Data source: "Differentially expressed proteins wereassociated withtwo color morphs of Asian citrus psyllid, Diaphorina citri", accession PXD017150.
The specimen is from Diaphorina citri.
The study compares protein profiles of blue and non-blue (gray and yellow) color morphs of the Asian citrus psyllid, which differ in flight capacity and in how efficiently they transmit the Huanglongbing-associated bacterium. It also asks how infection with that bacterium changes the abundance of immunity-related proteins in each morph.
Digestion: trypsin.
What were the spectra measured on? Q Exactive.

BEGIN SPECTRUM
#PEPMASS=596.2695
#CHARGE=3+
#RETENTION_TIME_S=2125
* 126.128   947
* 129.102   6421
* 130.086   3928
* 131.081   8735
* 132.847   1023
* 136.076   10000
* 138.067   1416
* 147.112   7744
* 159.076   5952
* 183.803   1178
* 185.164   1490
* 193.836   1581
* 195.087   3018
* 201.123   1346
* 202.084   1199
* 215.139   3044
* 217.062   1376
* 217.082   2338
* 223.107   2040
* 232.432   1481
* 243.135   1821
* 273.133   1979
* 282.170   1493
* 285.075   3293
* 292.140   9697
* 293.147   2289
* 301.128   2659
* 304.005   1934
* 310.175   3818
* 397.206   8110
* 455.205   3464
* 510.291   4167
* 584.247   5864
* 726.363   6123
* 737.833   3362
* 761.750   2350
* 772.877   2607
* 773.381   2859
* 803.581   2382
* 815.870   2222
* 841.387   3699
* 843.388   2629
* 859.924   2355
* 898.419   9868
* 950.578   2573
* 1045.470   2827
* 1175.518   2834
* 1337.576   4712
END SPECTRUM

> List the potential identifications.
ASPGHYEFGN[+0.9840]SELSYK (almost certain, 99%)

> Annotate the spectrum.
136.076 is imm Y | 898.419 is y8 | 292.140 is internal PGH | 131.081 is a2 | 397.206 is y3 | 147.112 is y1 | 129.102 is y1-H2O | 726.363 is y6 | 159.076 is b2 | 584.247 is internal PGHYE | 1337.576 is y11 | 510.291 is y4 | 130.086 is y1-NH3 | 310.175 is y2 | 841.387 is y7 | 455.205 is internal PGHY | 737.833 is y12²⁺ | 215.139 is internal EL-CO | 195.087 is internal GH | 1045.470 is y9 | 301.128 is internal HY | 217.082 is internal SE | 293.147 is y2-NH3 | 273.133 is internal HY-CO | 243.135 is internal EL | 201.123 is internal LS

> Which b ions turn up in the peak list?
b2.